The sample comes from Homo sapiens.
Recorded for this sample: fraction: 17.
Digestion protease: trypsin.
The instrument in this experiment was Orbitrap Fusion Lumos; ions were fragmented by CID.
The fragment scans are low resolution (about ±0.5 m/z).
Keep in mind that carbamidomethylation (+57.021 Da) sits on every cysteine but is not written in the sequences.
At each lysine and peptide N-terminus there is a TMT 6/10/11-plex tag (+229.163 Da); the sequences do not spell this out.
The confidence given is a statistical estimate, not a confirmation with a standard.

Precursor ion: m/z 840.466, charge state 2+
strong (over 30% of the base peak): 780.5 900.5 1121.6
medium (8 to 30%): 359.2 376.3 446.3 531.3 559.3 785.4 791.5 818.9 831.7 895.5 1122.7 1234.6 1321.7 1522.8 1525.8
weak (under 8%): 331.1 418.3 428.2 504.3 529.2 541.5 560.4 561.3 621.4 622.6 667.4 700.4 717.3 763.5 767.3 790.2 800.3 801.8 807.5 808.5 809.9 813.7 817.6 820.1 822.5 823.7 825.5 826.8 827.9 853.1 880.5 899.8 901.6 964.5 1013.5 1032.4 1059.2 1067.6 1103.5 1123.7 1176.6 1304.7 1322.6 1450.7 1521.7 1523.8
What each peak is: {"a1": 331.1, "b1": 359.2, "y1": 376.3, "a2": 418.3, "b2-H2O": 428.2, "b2": 446.3, "y2": 504.3, "a3": 531.3, "b3-H2O": 541.5, "b3": 559.3, "b3 iso1": 560.4, "y7²⁺": 561.3, "y3": 667.4, "y4-NH3": 763.5, "y4": 780.5, "b5": 785.4, "p-H2O²⁺": 831.7, "y5": 895.5, "b6": 900.5, "b6 iso1": 901.6, "b7": 1013.5, "y7-H2O": 1103.5, "y7": 1121.6, "y7 iso1": 1122.7, "b8": 1176.6, "y8": 1234.6, "y9": 1321.7, "y9 iso1": 1322.6}
Peptide call: ESIPEDLYQK - 0.99
Modified residues: only the fixed ones
Molecular formula: C70[13C]8H124N14[15N]2O24
Share of listed intensity explained: 70%
Backbone bonds with an ion: 8 of 9
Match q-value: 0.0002
From protein: Biotin--protein ligase (HLCS, P50747)
Protein's organism: Homo sapiens
Stretches of unproven order: P4-E5